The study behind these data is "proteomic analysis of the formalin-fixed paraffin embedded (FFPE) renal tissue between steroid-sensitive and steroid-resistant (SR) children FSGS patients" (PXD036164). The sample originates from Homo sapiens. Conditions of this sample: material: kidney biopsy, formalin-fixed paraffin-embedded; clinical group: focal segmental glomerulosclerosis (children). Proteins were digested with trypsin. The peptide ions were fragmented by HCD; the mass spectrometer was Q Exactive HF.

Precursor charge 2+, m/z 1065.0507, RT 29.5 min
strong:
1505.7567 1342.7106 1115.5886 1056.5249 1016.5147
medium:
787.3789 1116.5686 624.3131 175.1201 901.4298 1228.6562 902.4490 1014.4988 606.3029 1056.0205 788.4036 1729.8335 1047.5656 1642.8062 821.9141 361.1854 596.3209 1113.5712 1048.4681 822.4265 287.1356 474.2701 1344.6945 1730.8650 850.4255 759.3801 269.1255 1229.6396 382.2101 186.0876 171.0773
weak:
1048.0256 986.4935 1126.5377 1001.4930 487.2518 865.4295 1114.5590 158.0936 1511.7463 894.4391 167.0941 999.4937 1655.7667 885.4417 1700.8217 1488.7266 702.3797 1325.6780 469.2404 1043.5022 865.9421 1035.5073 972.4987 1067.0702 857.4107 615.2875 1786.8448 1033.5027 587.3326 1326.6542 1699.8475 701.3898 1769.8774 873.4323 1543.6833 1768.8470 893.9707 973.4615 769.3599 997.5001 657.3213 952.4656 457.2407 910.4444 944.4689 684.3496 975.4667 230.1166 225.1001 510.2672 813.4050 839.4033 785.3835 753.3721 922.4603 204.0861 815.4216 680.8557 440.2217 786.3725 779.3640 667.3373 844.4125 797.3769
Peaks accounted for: y13 1505.7567 | y12 1342.7106 | y10 1115.5886 | prec-17(2+) 1056.5249 | y9 1016.5147 | b7 787.3789 | b6 624.3131 | y1 175.1201 | b8 901.4298 | y11 1228.6562 | b9 1014.4988 | b6-18 606.3029 | prec-18(2+) 1056.0205 | y15 1729.8335 | y14 1642.8062 | y14(2+) 821.9141 | y3 361.1854 | b10 1113.5712 | b3 287.1356 | y4 474.2701 | a7 759.3801 | b3-18 269.1255 | b4-18 382.2101 | b2 186.0876 | b5 487.2518 | y15(2+) 865.4295 | a2 158.0936 | y9-17 999.4937 | y8-17 885.4417 | y13-17 1488.7266 | y12-17 1325.6780 | b5-18 469.2404 | y17(2+) 972.4987 | y6 701.3898 | b7-18 769.3599 | y4-17 457.2407 | int(SH) 225.1001 | y14-17(2+) 813.4050
Candidate peptides: {"[+57.0215]-GATLSHYNIVNNSNILGER": "70%"}